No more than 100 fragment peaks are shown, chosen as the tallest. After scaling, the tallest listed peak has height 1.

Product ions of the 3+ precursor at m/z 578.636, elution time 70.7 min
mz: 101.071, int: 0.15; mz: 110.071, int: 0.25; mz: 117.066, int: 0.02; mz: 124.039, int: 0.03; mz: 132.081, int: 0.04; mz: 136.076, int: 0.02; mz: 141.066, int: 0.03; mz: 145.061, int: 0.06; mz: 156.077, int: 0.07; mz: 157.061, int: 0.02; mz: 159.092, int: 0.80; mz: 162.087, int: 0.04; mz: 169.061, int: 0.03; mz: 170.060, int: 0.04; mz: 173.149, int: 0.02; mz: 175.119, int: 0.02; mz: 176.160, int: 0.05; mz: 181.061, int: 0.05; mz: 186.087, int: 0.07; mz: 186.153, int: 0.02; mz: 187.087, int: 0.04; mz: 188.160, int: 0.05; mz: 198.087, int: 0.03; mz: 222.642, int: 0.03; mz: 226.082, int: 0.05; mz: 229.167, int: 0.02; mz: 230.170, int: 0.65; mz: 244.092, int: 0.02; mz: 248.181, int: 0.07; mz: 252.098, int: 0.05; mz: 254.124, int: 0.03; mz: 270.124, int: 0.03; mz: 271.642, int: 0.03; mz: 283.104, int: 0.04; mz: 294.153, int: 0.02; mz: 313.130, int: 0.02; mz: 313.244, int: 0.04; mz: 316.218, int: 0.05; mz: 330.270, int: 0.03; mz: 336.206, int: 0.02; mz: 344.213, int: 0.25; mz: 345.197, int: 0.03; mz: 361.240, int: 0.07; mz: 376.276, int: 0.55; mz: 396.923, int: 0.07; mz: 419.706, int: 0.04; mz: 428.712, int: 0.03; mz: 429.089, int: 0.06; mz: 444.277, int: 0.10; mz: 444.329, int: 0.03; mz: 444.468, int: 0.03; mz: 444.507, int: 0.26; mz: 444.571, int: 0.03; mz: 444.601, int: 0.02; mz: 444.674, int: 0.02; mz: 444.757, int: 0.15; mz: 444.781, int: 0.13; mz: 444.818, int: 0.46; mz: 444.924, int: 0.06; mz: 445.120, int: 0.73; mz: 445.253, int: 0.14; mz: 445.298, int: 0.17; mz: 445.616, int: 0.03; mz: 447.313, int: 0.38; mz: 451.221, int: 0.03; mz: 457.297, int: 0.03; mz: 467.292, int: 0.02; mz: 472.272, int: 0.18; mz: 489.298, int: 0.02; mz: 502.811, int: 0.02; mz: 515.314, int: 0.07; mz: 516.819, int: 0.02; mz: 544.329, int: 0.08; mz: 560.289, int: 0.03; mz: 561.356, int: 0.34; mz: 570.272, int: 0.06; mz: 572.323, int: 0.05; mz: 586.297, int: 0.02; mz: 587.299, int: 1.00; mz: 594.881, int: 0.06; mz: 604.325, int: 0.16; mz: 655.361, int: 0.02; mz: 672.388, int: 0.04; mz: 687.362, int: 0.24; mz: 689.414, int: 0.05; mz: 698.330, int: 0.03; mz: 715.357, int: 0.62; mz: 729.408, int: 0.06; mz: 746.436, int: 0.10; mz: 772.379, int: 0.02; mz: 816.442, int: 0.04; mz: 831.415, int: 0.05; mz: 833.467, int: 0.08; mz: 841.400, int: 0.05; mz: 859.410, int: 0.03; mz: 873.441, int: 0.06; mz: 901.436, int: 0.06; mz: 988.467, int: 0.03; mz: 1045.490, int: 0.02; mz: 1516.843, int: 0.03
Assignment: (+229.16)-NQDQWSGQNAK(+229.16), probability 0.99
Modified residues: a TMT 6/10/11-plex tag on the N-terminus and a TMT 6/10/11-plex tag on K11; Neutral mass: 1732.886 Da; Cleavage: one end was not made by the enzyme
Peaks accounted for: y1 (376.276), y2 (447.313), y3 (561.356), y4 (689.414), y5 (746.436), y6 (833.467), b1 (344.213), b2 (472.272), b3 (587.299), b4 (715.357), b5 (901.436), b6 (988.467), b7 (1045.490), y3-17 (544.329), y4-17 (672.388), y5-17 (729.408), y6-17 (816.442), b3-17 (570.272), b4-17 (698.330), a1 (316.218), a2 (444.277), a4 (687.362), a5 (873.441), int. SG-28 (117.066), int. SG (145.061), int. GQ (186.087), int. QD (244.092), Q immonium (101.071), W immonium (159.092), cleaved tag (230.170)

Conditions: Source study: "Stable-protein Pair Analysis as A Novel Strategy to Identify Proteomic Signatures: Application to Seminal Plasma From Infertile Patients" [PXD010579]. Source species: Homo sapiens. Conditions of this sample: material: seminal plasma. Enzyme used for proteolysis: trypsin. Fragmentation: HCD; instrument: LTQ Orbitrap Velos.